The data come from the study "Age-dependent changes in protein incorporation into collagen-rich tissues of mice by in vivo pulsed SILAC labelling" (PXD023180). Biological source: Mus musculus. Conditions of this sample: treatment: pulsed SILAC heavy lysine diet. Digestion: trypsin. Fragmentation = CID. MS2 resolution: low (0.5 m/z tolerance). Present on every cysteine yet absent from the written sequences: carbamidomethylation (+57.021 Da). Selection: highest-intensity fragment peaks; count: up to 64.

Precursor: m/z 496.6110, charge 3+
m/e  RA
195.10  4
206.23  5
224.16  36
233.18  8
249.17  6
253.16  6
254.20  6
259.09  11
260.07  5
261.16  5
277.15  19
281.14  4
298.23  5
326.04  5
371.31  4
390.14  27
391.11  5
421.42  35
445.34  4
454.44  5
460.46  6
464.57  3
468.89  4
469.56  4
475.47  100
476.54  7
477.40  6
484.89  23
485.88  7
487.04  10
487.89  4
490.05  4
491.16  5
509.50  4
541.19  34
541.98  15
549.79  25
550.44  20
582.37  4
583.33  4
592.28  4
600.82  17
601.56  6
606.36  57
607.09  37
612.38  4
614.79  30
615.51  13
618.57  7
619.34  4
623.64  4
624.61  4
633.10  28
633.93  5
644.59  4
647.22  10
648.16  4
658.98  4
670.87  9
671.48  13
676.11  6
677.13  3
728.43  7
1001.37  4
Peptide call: M(ox)EIQEIQLK(+6)EAK(+6) [likely, 80%]; alternatively M(ox)ELQEIQLK(+6)EAK(+6) [long shot, 20%]
Labelled peaks (best match):
606.36: y10++
224.16: y2+
421.42: y7++
633.10: b10++
390.14: b3+
549.79: y9++
277.15: b2+
259.09: b2-H2O+
487.04: y4+
647.22: b5+
670.87: y11++
728.43: y6+
249.17: a2+
391.11: b3+ M+1
648.16: b5+ M+1
487.89: y4+ M+1
1001.37: b8+
582.37: y5-H2O+